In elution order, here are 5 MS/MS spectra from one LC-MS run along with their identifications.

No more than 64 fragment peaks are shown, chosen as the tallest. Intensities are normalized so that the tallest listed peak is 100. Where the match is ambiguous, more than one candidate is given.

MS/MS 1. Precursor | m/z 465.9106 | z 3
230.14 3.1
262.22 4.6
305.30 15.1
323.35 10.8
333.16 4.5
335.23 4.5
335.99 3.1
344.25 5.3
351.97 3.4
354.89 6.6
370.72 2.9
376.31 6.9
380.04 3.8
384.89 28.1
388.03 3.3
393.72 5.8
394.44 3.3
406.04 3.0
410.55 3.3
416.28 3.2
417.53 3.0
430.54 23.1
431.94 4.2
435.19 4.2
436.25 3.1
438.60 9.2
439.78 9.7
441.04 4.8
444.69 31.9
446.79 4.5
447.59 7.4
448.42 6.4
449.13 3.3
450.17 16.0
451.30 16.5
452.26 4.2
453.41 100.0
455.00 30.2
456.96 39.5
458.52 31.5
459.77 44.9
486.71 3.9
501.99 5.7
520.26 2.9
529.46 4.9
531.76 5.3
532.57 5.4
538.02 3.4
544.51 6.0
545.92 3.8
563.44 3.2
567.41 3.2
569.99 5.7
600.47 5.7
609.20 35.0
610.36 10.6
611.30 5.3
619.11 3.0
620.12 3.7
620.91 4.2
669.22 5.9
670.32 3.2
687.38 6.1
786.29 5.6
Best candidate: [+229.1629]-LQESVM[+15.9949]EASR at M+1
Posterior probability: 0.95
Modifications: a TMT 6/10/11-plex tag on the N-terminus and oxidation on M6 | Share of listed intensity explained: 28% | Species: Homo sapiens
Marked peaks: 262.22: y2, 305.30: y5(2+), 333.16: y3, 384.89: b5-H2O(2+), 458.52: b6-H2O(2+), 459.77: p-H2O(3+), 600.47: b3, 609.20: y5, 610.36: y5+i, 687.38: b4

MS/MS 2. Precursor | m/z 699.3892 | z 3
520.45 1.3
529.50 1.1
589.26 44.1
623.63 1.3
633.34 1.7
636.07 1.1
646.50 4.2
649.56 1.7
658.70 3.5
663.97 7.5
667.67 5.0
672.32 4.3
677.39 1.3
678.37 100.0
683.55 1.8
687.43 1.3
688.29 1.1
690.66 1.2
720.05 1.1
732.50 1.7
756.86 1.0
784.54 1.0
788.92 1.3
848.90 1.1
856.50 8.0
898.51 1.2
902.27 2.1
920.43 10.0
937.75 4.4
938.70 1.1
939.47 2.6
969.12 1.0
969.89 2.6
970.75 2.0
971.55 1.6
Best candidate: [+229.1629]-AVEEM[+15.9949]N[+0.9840]GK[+229.1629]EISGK[+229.1629]
Posterior probability: 0.98
Modifications: a TMT 6/10/11-plex tag on the N-terminus, oxidation on M5, deamidation on N6, a TMT 6/10/11-plex tag on K8 and a TMT 6/10/11-plex tag on K13 | Precursor error: +0.9 ppm | Share of listed intensity explained: 26% | Species: Homo sapiens
Marked peaks: 589.26: y7(2+), 646.50: y8(2+), 920.43: b6

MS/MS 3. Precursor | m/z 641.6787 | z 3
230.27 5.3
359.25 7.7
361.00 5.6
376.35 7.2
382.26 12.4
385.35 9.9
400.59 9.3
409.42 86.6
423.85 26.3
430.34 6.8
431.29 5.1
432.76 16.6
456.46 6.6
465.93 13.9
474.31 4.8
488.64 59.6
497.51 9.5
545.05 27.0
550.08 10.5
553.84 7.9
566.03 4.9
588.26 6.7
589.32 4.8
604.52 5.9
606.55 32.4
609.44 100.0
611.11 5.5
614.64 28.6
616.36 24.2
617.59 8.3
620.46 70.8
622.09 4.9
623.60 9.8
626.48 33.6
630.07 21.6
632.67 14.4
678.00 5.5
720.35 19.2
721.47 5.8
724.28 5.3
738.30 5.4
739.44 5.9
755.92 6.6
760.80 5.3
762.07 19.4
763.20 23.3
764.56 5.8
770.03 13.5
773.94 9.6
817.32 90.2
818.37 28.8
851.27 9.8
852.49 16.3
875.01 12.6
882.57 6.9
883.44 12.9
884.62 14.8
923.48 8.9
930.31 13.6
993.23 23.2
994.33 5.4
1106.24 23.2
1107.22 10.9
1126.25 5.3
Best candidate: [+229.1629]-SDIAM[+15.9949]TELPPTHPIR
Posterior probability: 0.99
Modifications: a TMT 6/10/11-plex tag on the N-terminus and oxidation on M5 | Precursor error: +0.4 ppm | Share of listed intensity explained: 44% | Species: Homo sapiens
Marked peaks: 409.42: y7(2+), 432.76: b6(2+), 465.93: y8(2+), 488.64: b7-H2O(2+) or b7-NH3(2+), 497.51: b7(2+), 545.05: b3, 553.84: b8(2+), 616.36: b4, 720.35: y6, 721.47: y6+i, 760.80: b12-H2O(2+), 763.20: b5, 770.03: b12(2+), 817.32: y7, 875.01: b14(2+), 930.31: y8, 993.23: b7, 994.33: b7+i, 1106.24: b8, 1107.22: b8+i

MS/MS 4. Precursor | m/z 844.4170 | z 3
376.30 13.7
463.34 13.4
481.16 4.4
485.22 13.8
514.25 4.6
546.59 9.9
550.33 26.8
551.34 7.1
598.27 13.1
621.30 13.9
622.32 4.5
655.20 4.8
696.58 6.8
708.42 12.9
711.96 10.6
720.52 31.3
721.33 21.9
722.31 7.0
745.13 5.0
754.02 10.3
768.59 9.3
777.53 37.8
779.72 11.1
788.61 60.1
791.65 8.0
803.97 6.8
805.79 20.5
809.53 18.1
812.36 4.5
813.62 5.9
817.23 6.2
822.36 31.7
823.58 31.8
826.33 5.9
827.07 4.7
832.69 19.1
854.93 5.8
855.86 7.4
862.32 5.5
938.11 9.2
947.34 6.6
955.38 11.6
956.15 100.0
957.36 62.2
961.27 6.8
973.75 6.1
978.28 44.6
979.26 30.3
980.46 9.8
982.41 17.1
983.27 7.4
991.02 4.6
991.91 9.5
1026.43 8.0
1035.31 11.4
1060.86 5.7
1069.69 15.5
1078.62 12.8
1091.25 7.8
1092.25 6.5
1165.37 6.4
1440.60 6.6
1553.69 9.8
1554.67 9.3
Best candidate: [+229.1629]-M[+15.9949]EDTSFPSGGN[+0.9840]AIGVNSASSK[+229.1629]
Posterior probability: 0.90
Modifications: a TMT 6/10/11-plex tag on the N-terminus, oxidation on M1, deamidation on N11 and a TMT 6/10/11-plex tag on K21 | Precursor error: +1.1 ppm | Share of listed intensity explained: 61% | Species: Homo sapiens
Marked peaks: 376.30: y1, 463.34: y2, 546.59: y9(2+), 550.33: y3, 551.34: y3+i, 621.30: y4 or b3, 696.58: y13(2+), 708.42: y5, 711.96: b12-H2O(2+), 720.52: b12(2+), 768.59: b13-H2O(2+), 777.53: b13(2+), 788.61: y15(2+), 805.79: b14(2+), 809.53: b5, 822.36: y6, 862.32: y16(2+), 956.15: y18(2+) or b17(2+), 978.28: y8, 979.26: y8+i, 982.41: b18-H2O(2+), 991.91: b18(2+), 1035.31: b19(2+), 1069.69: b20-H2O(2+) or y20-NH3(2+), 1440.60: b12, 1553.69: b13, 1554.67: b13+i

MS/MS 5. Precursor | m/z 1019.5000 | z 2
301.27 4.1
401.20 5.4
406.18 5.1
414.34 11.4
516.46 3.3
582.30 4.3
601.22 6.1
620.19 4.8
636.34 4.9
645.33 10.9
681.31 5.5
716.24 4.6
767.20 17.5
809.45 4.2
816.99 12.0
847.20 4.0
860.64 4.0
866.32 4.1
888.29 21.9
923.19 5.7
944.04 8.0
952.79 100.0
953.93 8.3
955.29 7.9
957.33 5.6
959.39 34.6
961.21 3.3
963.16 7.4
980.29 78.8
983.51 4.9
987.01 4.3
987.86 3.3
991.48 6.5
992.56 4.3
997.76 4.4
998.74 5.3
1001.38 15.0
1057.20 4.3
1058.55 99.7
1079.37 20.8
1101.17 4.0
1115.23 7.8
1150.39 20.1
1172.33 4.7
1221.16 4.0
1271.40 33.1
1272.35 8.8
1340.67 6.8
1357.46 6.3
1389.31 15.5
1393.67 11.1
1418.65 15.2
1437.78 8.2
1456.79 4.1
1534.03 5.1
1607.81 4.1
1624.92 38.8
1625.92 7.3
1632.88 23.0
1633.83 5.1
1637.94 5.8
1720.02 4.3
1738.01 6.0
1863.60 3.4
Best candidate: [+229.1629]-GTGGVDTAAVGGVFDVSNAD
Posterior probability: 0.99
Modifications: a TMT 6/10/11-plex tag on the N-terminus | Precursor error: +0.0 ppm | Share of listed intensity explained: 52% | Species: Homo sapiens
Marked peaks: 406.18: y4, 601.22: b5, 620.19: y6, 716.24: b6, 767.20: y7, 866.32: y8, 888.29: b8, 923.19: y9, 959.39: b9, 963.16: y10-NH3, 980.29: y10, 1058.55: b10, 1079.37: y11, 1150.39: y12, 1172.33: b12, 1271.40: b13, 1272.35: b13+i, 1418.65: b14, 1437.78: y15, 1632.88: b16, 1633.83: b16+i

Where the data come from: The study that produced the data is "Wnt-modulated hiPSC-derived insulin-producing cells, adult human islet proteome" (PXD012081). Organism: Homo sapiens. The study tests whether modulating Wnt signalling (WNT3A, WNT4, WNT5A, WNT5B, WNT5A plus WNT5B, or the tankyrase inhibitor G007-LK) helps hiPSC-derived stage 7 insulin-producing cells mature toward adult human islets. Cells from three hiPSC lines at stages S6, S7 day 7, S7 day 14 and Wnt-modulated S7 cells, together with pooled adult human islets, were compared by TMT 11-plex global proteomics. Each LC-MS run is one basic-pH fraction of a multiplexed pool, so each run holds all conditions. Experimental condition: run type: fraction series; material: hiPSC-derived pancreatic endocrine cells and adult pancreatic islets (mixed in TMT pool); extract: basic pH reversed-phase peptide fraction. Digested with trypsin. These are CID spectra acquired on Orbitrap Fusion. The fragment scans are low resolution (about ±0.5 m/z).